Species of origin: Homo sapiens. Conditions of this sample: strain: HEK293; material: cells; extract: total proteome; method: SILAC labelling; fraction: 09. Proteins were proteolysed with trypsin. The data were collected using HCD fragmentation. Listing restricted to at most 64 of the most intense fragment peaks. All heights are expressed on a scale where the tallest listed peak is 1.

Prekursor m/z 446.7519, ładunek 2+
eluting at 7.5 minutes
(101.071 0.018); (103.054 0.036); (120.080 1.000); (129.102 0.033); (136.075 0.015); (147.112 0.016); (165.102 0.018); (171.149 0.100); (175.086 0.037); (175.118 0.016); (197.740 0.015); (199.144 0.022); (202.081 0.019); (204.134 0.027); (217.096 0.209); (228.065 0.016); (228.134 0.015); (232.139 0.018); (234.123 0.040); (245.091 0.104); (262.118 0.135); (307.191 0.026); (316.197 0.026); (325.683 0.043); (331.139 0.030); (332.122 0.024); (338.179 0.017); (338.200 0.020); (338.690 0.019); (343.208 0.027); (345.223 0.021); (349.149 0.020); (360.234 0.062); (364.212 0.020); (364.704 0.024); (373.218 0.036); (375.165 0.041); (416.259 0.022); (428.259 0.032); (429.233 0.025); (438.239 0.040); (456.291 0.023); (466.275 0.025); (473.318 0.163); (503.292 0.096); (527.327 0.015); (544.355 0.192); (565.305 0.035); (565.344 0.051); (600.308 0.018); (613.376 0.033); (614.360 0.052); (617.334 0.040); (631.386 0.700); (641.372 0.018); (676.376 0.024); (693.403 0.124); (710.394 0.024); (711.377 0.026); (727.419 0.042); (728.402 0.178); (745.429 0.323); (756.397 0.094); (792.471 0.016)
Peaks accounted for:
| m/z | ion |
|---|---|
| 147.112 | y1+ |
| 204.134 | y2+ |
| 360.234 | y3+ |
| 473.318 | y4+ |
| 544.355 | y5+ |
| 631.386 | y6+ |
| 316.197 | y6++ |
| 745.429 | y7+ |
| 373.218 | y7++ |
| 262.118 | b2+ |
| 349.149 | b3+ |
| 129.102 | y1-H2O+ |
| 343.208 | y3-NH3+ |
| 456.291 | y4-NH3+ |
| 527.327 | y5-NH3+ |
| 613.376 | y6-H2O+ |
| 614.360 | y6-NH3+ |
| 307.191 | y6-H2O++ |
| 727.419 | y7-H2O+ |
| 728.402 | y7-NH3+ |
| 364.212 | y7-H2O++ |
| 364.704 | y7-NH3++ |
| 245.091 | b2-NH3+ |
| 331.139 | b3-H2O+ |
| 332.122 | b3-NH3+ |
| 234.123 | a2+ |
| 438.239 | precursor-NH3++ |
| 202.081 | NS internal |
| 428.259 | SAIR internal |
| 120.080 | F immonium |
Match: FNSAIRGK
How sure: almost certain, 99%
Molecular formula: C39H65N13O11; Mass error: -3.8 ppm; Explained intensity: 72%; From protein: RNA-binding protein 39 (RBM39, Q14498); Taxon: Homo sapiens; Measured neutral mass: 891.489 Da; Order not shown by the fragments: none